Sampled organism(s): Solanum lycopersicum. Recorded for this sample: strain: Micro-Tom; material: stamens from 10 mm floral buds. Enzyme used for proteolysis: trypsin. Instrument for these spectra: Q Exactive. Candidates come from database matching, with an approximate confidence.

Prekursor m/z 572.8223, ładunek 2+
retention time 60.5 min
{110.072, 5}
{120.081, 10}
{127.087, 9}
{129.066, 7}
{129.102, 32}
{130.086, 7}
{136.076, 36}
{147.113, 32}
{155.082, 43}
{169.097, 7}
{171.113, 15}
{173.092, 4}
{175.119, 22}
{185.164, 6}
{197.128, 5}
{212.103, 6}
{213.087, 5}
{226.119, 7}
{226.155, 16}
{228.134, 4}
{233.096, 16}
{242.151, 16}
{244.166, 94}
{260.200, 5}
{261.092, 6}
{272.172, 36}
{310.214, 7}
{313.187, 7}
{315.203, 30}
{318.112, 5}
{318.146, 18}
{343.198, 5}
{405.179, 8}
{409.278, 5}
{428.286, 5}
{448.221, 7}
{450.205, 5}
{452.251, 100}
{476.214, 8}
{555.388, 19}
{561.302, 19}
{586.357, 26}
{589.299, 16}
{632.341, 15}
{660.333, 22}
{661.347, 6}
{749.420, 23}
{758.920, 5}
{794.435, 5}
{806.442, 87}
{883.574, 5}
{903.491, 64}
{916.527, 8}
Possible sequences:
- AGLPGYSALAPK - 99%
PTMs: none | Calculated mass: 1143.6288 Da | Error: +1.1 ppm | Intensity explained: 72% | Cleavages seen: 9 of 11 | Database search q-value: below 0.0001 | Stretches of unproven order: A1-G2, S7-A8
Matched peaks:
- internal PG-CO, 127.087
- b2, 129.066
- y1-H2O, 129.102
- y1-NH3, 130.086
- immonium Y, 136.076
- y1, 147.113
- internal PG, 155.082
- internal AP, 169.097
- internal GL, 171.113
- y2-H2O, 226.155
- b3, 242.151
- y2, 244.166
- y3, 315.203
- internal PGY, 318.146
- internal SALA, 343.198
- internal PGYS, 405.179
- y4, 428.286
- y9²⁺, 452.251
- internal PGYSA, 476.214
- y6, 586.357
- internal PGYSAL, 589.299
- y7, 749.420
- y8, 806.442
- y9, 903.491